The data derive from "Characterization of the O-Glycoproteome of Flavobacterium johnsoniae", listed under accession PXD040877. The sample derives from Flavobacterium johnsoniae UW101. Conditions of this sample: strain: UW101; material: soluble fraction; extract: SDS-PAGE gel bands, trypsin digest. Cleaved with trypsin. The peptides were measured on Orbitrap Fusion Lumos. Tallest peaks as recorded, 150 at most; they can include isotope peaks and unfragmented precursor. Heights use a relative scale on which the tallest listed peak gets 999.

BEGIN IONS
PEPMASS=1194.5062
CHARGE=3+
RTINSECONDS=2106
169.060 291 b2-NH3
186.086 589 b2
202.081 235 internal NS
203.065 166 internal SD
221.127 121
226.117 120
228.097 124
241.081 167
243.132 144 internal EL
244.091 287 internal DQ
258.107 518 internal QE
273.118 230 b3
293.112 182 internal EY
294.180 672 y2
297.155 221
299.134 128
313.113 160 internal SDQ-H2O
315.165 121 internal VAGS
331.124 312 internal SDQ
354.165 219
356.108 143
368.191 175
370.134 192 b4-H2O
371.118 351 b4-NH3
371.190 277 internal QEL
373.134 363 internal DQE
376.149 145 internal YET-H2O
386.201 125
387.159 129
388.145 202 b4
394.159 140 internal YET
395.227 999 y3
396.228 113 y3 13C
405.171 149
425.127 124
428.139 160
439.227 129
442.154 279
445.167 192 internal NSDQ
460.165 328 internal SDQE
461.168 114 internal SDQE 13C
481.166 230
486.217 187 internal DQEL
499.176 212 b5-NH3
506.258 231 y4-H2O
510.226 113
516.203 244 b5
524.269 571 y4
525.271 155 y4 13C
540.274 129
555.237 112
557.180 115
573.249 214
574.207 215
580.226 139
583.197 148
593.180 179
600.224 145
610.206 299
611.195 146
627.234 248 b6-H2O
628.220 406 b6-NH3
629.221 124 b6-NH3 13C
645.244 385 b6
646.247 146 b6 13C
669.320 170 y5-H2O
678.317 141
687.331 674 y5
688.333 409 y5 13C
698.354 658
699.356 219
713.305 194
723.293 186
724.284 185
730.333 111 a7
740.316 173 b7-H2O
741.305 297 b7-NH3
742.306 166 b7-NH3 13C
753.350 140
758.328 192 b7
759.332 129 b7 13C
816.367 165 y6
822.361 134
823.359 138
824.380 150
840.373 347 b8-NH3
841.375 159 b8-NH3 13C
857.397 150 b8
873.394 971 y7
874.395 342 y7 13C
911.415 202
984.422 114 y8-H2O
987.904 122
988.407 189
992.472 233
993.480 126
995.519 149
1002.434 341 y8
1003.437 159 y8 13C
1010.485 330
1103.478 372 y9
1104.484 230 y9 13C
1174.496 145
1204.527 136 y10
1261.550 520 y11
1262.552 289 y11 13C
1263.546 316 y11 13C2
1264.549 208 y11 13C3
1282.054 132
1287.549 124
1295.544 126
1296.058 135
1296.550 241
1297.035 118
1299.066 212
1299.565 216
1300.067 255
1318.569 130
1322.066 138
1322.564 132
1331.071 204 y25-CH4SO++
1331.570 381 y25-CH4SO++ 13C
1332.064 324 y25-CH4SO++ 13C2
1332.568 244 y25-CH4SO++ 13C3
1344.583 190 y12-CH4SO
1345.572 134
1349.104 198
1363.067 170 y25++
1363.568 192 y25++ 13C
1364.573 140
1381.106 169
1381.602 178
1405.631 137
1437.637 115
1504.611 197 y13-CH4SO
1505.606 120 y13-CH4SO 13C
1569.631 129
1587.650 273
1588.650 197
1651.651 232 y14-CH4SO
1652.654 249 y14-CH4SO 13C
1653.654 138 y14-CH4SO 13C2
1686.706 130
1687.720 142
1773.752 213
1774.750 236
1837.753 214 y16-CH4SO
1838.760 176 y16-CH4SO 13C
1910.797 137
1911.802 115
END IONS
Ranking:
* ANSDQELVAGSVAATEHSVM[+15.9949]C[+57.0215]M[+15.9949]GTTEGEYETFK [99%]
Modifications: oxidation on M20, carbamidomethylation on C21 and oxidation on M22
Mass error: -8.7 ppm
Neutral mass: 3580.497 Da
Residues whose order the peaks leave open: A1-N2, A9-M22, F32-K33